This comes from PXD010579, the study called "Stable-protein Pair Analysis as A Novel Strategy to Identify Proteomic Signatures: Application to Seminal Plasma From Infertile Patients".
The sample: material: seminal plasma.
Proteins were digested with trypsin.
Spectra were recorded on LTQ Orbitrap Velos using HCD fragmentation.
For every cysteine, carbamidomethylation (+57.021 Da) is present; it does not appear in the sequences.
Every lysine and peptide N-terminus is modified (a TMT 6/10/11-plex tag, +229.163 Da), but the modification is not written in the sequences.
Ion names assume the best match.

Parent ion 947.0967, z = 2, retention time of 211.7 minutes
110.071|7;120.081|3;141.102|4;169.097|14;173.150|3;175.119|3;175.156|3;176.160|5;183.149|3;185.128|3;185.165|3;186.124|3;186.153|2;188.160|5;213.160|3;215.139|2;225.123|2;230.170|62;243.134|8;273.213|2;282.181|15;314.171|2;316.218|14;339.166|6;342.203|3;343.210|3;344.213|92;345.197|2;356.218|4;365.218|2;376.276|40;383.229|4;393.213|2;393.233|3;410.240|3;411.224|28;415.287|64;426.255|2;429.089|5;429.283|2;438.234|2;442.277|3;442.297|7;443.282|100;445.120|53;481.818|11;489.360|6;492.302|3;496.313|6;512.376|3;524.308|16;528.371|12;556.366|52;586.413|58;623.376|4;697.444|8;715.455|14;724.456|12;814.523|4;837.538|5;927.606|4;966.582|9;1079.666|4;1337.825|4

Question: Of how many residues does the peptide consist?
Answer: Residues: 13.

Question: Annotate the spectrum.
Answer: 376.28 is y1 +K, 489.36 is y2 +I, 586.41 is y3 +P, 715.46 is y4 +E, 814.52 is y5 +V, 927.61 is y6 +L, 1337.83 is y10, 344.21 is b1 +N, 443.28 is b2 +V, 556.37 is b3 +I, 724.46 is b5 +PA, 837.54 is b6 +L, 966.58 is b7 +E, 1079.67 is b8 +L, 697.44 is y4-H2O, 426.26 is b2-NH3, 316.22 is a1, 415.29 is a2, 528.37 is a3, 141.10 is int. PA-CO, 169.10 is int. PA, 185.13 is int. AL, 185.17 is int. VI-CO, 213.16 is int. VI, 215.14 is int. LE-CO, 225.12 is int. LE-H2O, 243.13 is int. LE, 282.18 is int. IPA, 314.17 is int. ALE, 342.20 is int. ELV, 356.22 is int. LEL, 411.22 is int. PALE, 524.31 is int. PALEL, 623.38 is int. PALELV, 230.17 is whole tag

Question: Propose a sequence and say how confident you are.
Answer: NVIPALELVEPIK
Estimated confidence: 99%
Also possible: nothing close

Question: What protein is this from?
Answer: Prosaposin (PSAP, P07602), residues 291 to 303.

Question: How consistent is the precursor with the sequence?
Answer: The expected m/z is 947.0949, making the error +1.9 ppm.